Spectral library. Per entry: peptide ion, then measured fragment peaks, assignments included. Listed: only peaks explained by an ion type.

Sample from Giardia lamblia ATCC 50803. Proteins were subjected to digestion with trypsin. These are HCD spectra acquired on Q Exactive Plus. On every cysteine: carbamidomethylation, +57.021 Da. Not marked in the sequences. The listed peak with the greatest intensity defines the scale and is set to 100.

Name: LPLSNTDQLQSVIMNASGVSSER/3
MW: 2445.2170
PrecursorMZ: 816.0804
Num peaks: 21
175.119 38 y1
183.149 36 a2
198.087 14 int ASG-H2O
211.144 26 b2
216.098 13 int ASG
370.209 51 int QLQ
478.228 38 y4
634.317 49 y6
721.346 75 y7
741.374 13 b7
780.396 14 y15-H2O(2+)
792.392 39 y8
869.435 66 b8
906.427 100 y9
982.510 44 b9
1020.450 14 y10-NH3
1037.467 97 y10
1150.562 82 y11
1179.607 46 b11-H2O
1180.590 31 b11-NH3
1296.667 26 b12
Confidence in the match: firm

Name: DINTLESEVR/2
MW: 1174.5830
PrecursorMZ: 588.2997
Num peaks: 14
84.045 15 imm(E-H2O)
86.097 100 imm(L/I)
87.056 8 imm(N)
88.040 6 a1
102.055 13 imm(E)
175.119 19 y1
201.123 44 a2
229.118 9 b2
274.187 5 y2
490.263 6 y4
619.305 10 y5
732.388 7 y6
833.435 6 y7
947.480 9 y8
Confidence in the match: firm

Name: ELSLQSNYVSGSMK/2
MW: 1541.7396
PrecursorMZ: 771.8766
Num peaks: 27
129.102 85 y1-H2O
130.086 22 y1-NH3
136.076 66 imm(Y)
147.113 50 y1
173.128 49 int LS-CO
201.123 45 int LS
215.139 86 a2
216.098 21 int QS
225.124 23 b2-H2O
242.150 23 int LQ
243.133 41 b2
278.153 12 y2
312.156 61 b3-H2O
329.182 12 int SLQ
330.165 26 b3
422.208 22 y4
425.241 19 b4-H2O
509.238 70 y5
541.747 15 y10-H2O(2+)
608.309 34 y6
754.380 21 b7-H2O
885.413 24 y8
972.445 100 y9
1083.478 40 y10-NH3
1100.500 54 y10
1213.602 23 y11
1300.626 35 y12
Confidence in the match: firm

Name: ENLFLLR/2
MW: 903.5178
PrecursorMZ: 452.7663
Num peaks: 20
84.045 11 imm(E-H2O)
86.097 100 imm(L/I)
87.056 2 imm(N)
102.055 10 a1
120.081 29 imm(F)
158.093 2 y1-NH3
175.119 20 y1
199.180 3 int LL-CO
216.099 2 a2
226.082 11 b2-H2O
227.176 2 int LL
233.165 4 int LF-CO
244.092 10 b2
261.159 2 int LF
271.176 3 y2-NH3
288.203 17 y2
339.166 7 b3-H2O
401.286 29 y3
548.355 25 y4
661.442 9 y5
Confidence in the match: firm

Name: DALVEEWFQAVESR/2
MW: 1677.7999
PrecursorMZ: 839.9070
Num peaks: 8
120.080 22 imm(F)
159.076 10 a2
187.071 19 b2
300.155 100 b3
391.193 13 y3
445.172 11 int EEW
1151.547 20 y9
1280.587 78 y10
Confidence in the match: firm